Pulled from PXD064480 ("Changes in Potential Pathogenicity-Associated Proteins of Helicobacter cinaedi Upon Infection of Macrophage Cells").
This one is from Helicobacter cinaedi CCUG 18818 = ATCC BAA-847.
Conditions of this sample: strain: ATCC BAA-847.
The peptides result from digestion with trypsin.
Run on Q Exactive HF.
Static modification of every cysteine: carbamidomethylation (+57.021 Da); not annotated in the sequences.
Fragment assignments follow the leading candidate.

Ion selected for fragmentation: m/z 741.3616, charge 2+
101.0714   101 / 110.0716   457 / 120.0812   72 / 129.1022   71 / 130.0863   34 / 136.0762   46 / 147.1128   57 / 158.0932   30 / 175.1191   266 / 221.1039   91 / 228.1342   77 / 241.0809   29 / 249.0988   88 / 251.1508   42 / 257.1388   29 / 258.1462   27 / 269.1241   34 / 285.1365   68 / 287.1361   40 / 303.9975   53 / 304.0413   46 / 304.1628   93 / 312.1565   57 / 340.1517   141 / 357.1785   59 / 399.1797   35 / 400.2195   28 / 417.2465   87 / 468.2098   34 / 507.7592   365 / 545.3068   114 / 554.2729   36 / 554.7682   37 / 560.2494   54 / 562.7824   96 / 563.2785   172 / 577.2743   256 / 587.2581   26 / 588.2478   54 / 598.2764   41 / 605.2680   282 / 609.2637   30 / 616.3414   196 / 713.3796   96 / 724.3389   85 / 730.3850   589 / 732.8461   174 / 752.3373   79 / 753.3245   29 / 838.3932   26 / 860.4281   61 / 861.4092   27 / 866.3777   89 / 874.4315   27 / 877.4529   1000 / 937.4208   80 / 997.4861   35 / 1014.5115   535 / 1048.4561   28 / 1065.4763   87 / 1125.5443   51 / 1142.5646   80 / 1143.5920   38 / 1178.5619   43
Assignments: 175.1191: y1 +R | 304.1628: y2 +E | 417.2465: y3 +I | 545.3068: y4 +Q | 616.3414: y5 +A | 730.3850: y6 +N | 877.4529: y7 +F | 1014.5115: y8 +H | 507.7592: y8++ | 1142.5646: y9 +Q | 241.0809: b2 +(-17.03)-QE | 340.1517: b3 +V | 468.2098: b4 +Q | 605.2680: b5 +H | 752.3373: b6 +F | 866.3777: b7 +N | 937.4208: b8 +A | 1065.4763: b9 +Q | 1178.5619: b10 +I | 158.0932: y1-NH3 | 287.1361: y2-NH3 | 400.2195: y3-NH3 | 860.4281: y7-NH3 | 997.4861: y8-NH3 | 1125.5443: y9-NH3 | 562.7824: y9-H2O++ | 563.2785: y9-NH3++ | 587.2581: b5-H2O | 588.2478: b5-NH3 | 1048.4561: b9-NH3 | 312.1565: a3 | 577.2743: a5 | 724.3389: a6 | 732.8461: precursor-NH3++ | 228.1342: internal VQ | 257.1388: internal HF-CO | 285.1365: internal HF | 357.1785: internal EVQ | 399.1797: internal HFN | 101.0714: Q immonium | 110.0716: H immonium | 120.0812: F immonium
Sequences that fit:
* (-17.03)-QEVQHFNAQIER - high
PTMs: cyclisation to pyroglutamate on the N-terminus
Chemical formula: C64H96N20O21
Share of listed intensity explained: 86%
Bond coverage: 10 of 11
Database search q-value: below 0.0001
Source protein: Uncharacterized protein (HCBAA847_1833, A0AAI8MNV2)
Residues: 460-471
Species: Helicobacter cinaedi
Neutral mass: 1480.709 Da
Order taken from the database: Q1-E2